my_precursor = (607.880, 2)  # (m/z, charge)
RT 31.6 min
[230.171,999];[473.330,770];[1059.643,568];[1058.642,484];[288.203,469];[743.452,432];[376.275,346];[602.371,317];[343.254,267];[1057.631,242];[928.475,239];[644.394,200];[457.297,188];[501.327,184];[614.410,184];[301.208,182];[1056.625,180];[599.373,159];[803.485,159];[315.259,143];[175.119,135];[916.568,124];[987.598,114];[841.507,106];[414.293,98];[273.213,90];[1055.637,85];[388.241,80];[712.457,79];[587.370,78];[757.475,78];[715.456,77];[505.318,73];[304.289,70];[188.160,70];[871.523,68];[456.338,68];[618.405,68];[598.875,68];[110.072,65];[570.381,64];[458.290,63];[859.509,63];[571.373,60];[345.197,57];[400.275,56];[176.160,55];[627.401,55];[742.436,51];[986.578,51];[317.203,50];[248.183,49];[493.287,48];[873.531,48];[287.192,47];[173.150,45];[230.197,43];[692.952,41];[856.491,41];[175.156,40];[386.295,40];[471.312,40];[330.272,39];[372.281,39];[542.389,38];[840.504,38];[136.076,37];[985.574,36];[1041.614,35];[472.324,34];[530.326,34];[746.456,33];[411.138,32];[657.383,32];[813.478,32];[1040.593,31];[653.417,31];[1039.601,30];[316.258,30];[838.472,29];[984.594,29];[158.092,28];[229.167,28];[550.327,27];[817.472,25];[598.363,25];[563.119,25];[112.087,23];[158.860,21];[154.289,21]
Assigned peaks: 230.171: tag ion, 317.203: a1, 345.197: b1, 376.275: y1, 473.330: y2, 571.373: b3, 587.370: y3, 598.875: parent-H2O++, 599.373: parent-NH3++, 644.394: y4, 742.436: b5, 757.475: y5
Peptide candidates:
  [TMT6plex]-DILGNPK[TMT6plex]: tentative, 50%
  [TMT6plex]-DLLGNPK[TMT6plex]: tentative, 50%

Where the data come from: Taxon: Rattus norvegicus. The sample: material: adenohypophysis; multiplexed conditions: negative control and GnRH (gonadorelin) treated. Digestion: trypsin. Instrument: Q Exactive HF; fragmentation: HCD.